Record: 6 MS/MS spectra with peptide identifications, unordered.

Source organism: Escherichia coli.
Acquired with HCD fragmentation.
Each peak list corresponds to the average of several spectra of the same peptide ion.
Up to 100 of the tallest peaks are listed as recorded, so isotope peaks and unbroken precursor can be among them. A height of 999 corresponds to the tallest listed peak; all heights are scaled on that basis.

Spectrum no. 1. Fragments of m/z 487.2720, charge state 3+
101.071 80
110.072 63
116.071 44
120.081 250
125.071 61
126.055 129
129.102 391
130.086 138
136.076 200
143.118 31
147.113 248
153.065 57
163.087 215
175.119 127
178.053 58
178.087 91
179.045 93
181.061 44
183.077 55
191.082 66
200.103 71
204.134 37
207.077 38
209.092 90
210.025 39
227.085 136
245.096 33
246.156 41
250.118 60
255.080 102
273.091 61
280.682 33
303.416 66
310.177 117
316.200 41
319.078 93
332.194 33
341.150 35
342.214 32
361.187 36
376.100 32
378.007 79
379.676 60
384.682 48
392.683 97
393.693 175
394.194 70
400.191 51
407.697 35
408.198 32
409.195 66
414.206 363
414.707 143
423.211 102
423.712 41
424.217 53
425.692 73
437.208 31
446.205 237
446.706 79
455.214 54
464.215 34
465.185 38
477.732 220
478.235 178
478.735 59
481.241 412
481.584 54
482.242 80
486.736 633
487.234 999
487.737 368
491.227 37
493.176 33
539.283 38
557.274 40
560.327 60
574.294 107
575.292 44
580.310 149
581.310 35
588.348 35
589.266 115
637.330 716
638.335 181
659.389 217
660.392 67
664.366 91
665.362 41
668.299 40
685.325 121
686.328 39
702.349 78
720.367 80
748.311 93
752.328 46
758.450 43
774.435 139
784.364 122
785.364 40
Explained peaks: 147.113: y1, 204.134: y2, 332.194: y3, 574.294: y5, 702.349: y6, 588.348: b6, 659.389: b7, 758.450: b8, 129.102: y1-H2O, 130.086: y1-NH3, 557.274: y5-NH3, 685.325: y6-NH3, 101.071: immonium Q, 120.081: immonium F, 575.292: y5+i, 660.392: b7+i, 686.328: y6-NH3+i
First choice: FGGKVVAVQNQQGK
Reliability: near certain
Chemical formula: C64H106N20O19 | Calculated monoisotopic mass: 1458.7943 Da | Share of listed intensity explained: 17% | Source protein: Uncharacterized lipoprotein YeaY (yeaY, P0AA91) | Organism: Escherichia coli

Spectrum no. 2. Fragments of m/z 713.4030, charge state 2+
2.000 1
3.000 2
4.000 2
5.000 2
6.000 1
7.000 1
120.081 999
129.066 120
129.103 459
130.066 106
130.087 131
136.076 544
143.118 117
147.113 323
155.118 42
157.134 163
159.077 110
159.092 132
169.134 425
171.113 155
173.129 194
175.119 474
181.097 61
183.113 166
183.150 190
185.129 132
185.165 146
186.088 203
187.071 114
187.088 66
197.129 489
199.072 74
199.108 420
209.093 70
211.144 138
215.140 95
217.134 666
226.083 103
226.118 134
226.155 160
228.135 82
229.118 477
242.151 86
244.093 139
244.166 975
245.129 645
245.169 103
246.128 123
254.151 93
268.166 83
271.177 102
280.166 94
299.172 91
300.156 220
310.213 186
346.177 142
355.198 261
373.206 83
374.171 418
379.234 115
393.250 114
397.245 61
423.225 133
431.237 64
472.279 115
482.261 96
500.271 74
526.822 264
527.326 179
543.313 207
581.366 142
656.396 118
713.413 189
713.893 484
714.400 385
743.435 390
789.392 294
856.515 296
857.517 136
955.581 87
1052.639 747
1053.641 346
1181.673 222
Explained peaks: 147.113: y1, 244.166: y2, 373.206: y3, 472.279: y4, 543.313: y5, 656.396: y6, 743.435: y7, 856.515: y8, 955.581: y9, 1052.639: y10, 526.822: y10^2, 1181.673: y11, 245.129: b2, 374.171: b3, 129.103: y1-H2O, 130.087: y1-NH3, 226.155: y2-H2O, 355.198: y3-H2O, 217.134: a2, 346.177: a3, 713.413: precursor^2, 143.118: internal AV-CO, 157.134: internal IA-CO, 169.134: internal PV-CO, 171.113: internal AV, 185.129: internal IA, 197.129: internal PV, 229.118: internal VE, 300.156: internal AVE, 310.213: internal PVI, 397.245: internal PVIS, 423.225: internal PEPV, 581.366: internal PVISIA, 120.081: immonium F, 245.169: y2+i, 527.326: y10^2+i, 857.517: y8+i, 1053.641: y10+i
First choice: FPEPVISIAVEPK
Reliability: near certain
Chemical formula: C68H108N14O19 | Calculated monoisotopic mass: 1424.7915 Da | Share of listed intensity explained: 65% | Source protein: Elongation factor G (fusA, P0A6M8) | Organism: Escherichia coli

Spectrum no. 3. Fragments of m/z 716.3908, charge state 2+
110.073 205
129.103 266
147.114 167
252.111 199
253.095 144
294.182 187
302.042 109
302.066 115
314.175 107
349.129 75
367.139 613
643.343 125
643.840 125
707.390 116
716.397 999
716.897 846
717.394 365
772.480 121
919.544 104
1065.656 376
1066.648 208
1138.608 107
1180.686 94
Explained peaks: 147.114: y1, 294.182: y2, 1065.656: y9, 1180.686: y10, 252.111: b3, 367.139: b4, 1138.608: b11, 643.343: b12^2, 129.103: y1-H2O, 349.129: b4-H2O, 707.390: precursor-H2O^2, 716.397: precursor^2, 253.095: internal HD, 110.073: immonium H, 643.840: b12^2+i, 716.897: precursor^2+i, 717.394: precursor^2+2i, 1066.648: y9+i
First choice: GGHDPKKIYAAFK
Reliability: very likely
Chemical formula: C67H102N18O17 | Calculated monoisotopic mass: 1430.7670 Da | Share of listed intensity explained: 90% | Source protein: Pyruvate dehydrogenase E1 component (aceE, P0AFG8) | Organism: Escherichia coli

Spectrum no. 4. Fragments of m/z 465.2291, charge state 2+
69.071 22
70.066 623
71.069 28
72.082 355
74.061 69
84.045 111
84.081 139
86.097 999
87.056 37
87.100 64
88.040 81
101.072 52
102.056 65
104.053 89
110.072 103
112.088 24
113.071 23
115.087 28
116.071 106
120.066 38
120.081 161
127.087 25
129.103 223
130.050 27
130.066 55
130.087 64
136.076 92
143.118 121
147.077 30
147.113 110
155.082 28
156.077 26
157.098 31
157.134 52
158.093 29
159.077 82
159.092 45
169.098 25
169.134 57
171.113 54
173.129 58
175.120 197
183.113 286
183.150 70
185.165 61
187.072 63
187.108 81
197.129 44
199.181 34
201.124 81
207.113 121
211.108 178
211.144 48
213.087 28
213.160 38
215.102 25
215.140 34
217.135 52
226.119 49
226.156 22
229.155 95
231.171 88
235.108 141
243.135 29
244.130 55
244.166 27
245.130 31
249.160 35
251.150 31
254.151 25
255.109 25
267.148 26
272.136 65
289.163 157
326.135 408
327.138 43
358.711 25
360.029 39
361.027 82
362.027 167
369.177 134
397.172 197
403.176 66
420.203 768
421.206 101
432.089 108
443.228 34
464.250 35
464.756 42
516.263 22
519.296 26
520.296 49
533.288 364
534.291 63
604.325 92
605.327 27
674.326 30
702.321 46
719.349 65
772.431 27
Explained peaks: 175.120: y1, 289.163: y2, 420.203: y3, 533.288: y4, 267.148: y4^2, 604.325: y5, 719.349: y6, 211.108: b2, 326.135: b3, 397.172: b4, 158.093: y1-NH3, 272.136: y2-NH3, 403.176: y3-NH3, 516.263: y4-NH3, 702.321: y6-NH3, 84.045: a1, 183.113: a2, 369.177: a4, 159.077: internal DA-CO, 187.072: internal DA, 187.108: internal VD-CO, 215.102: internal VD, 217.135: internal IM-CO, 245.130: internal IM, 72.082: immonium V, 86.097: immonium L/I, 87.056: immonium N, 88.040: immonium D, 104.053: immonium M, 112.088: immonium R-NH3, 87.100: immonium L/I+i, 327.138: b3+i, 421.206: y3+i, 534.291: y4+i, 605.327: y5+i
First choice: E[Glu->pyro-Glu]VDAIMNR
Reliability: near certain
Chemical formula: C38H64N12O13S | Calculated monoisotopic mass: 928.4437 Da | Share of listed intensity explained: 55% | Source protein: Transcription termination/antitermination protein NusG (nusG, P0AFG0) | Organism: Escherichia coli

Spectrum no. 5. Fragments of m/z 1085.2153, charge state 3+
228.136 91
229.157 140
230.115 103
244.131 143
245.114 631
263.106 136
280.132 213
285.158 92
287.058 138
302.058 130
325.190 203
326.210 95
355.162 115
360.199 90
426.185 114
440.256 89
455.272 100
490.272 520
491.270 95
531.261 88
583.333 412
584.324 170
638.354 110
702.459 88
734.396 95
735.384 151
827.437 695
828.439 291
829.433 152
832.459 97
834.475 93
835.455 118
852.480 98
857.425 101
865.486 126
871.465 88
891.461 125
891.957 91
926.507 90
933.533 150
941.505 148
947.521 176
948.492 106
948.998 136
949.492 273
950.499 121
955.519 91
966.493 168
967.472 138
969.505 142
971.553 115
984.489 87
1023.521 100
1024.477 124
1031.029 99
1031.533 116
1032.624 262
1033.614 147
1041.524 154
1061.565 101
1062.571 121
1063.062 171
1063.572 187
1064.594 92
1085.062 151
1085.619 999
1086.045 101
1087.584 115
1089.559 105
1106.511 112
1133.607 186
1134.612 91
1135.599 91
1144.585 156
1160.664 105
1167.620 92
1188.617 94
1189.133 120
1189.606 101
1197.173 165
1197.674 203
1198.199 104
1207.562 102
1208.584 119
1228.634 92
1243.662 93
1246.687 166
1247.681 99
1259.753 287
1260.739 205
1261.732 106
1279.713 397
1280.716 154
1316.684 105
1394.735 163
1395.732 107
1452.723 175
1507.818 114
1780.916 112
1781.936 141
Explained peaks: 280.132: y2, 490.272: y4, 947.521: y8, 1133.607: y9, 1246.687: y10, 966.493: y16^2, 1135.599: y20^2, 984.489: b8, 1041.524: b9, 263.106: y2-NH3, 1228.634: y10-H2O, 734.396: b6-H2O, 735.384: b6-NH3, 835.455: b7-H2O, 967.472: b8-NH3, 1023.521: b9-H2O, 1024.477: b9-NH3, 1207.562: b11-H2O, 1208.584: b11-NH3, 325.190: internal PLN, 531.261: internal WSEK, 491.270: y4+i, 1134.612: y9+i, 1247.681: y10+i
First choice: FLNTLYTMGPSPEPNMTILWSEKLPLNF
Reliability: very likely
Chemical formula: C152H229N33O42S2 | Calculated monoisotopic mass: 3252.6239 Da | Share of listed intensity explained: 22% | Source protein: Formate acetyltransferase 1 (pflB, P09373) | Organism: Escherichia coli

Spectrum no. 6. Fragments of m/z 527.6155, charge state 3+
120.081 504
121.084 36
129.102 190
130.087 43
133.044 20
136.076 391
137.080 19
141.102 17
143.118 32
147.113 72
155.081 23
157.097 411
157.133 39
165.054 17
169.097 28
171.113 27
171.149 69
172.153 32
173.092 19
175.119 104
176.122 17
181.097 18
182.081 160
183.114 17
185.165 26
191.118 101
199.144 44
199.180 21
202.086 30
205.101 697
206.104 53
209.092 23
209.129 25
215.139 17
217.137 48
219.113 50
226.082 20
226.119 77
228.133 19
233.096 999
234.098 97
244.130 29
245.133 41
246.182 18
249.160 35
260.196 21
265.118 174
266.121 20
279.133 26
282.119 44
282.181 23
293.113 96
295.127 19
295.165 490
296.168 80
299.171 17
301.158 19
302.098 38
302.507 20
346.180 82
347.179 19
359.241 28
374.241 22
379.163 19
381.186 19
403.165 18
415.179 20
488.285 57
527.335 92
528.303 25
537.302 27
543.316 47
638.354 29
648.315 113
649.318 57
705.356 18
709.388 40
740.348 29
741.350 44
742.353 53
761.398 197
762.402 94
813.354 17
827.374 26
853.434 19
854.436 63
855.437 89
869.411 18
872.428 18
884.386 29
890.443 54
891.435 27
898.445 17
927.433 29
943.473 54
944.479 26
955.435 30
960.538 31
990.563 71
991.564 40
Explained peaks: 147.113: y1, 260.196: y2, 374.241: y3, 537.302: y4, 638.354: y5, 709.388: y6, 990.563: y9, 219.113: b2, 129.102: y1-H2O, 130.087: y1-NH3, 741.350: b7-H2O, 854.436: b8-H2O, 855.437: b8-NH3, 191.118: a2, 282.181: internal PAL, 379.163: internal TYN, 120.081: immonium F, 136.076: immonium Y, 121.084: immonium F+i, 137.080: immonium Y+i, 991.564: y9+i
First choice: FAEDKPALATYNLK
Reliability: near certain
Chemical formula: C73H113N17O22 | Calculated monoisotopic mass: 1579.8246 Da | Share of listed intensity explained: 25% | Source protein: DNA polymerase II (polB, P21189) | Organism: Escherichia coli